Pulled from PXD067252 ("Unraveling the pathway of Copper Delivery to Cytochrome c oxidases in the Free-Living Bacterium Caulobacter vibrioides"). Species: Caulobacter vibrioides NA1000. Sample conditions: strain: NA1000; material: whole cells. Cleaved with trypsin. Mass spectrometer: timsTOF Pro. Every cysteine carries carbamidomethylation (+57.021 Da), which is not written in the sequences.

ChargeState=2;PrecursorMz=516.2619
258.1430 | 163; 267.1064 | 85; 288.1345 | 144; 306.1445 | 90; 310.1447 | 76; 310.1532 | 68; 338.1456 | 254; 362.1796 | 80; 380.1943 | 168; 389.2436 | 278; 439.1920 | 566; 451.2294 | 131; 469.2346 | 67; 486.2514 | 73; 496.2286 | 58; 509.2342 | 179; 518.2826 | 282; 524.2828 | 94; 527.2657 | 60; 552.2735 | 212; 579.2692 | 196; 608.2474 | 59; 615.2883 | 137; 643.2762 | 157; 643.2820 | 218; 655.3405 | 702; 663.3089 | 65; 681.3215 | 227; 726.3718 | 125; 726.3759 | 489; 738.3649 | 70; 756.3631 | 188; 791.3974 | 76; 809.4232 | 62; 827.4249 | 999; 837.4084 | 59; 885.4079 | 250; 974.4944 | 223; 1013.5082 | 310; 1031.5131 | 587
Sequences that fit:
1) GFTAHEIEK, probability 0.99
Elemental formula: C46H70N12O15; Theoretical neutral mass: 1030.5084 Da; Bonds covered: 8 of 8; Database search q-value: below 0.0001; Protein: Vitamin B12-dependent ribonucleotide reductase (CCNA_01966, A0A0H3C970); Residues: 490-498; Order not fixed by the main ion series: none
Labelled peaks:
m/z 827.42: y7
m/z 655.34: y5
m/z 1031.51: p
m/z 439.19: int TAHE
m/z 726.38: y6
m/z 518.28: y4
m/z 389.24: y3
m/z 338.15: int AHE
m/z 885.41: b8
m/z 974.49: y8
m/z 643.28: b6
m/z 756.36: b7
m/z 509.23: int HEIE
m/z 380.19: int HEI
m/z 258.14: y2-18
m/z 288.13: b3-18
m/z 615.29: a6
m/z 451.23: int AHEI
m/z 306.14: b3
m/z 267.11: int HE
m/z 362.18: int HEI-18
m/z 310.15: int TAH
m/z 496.23: b5-18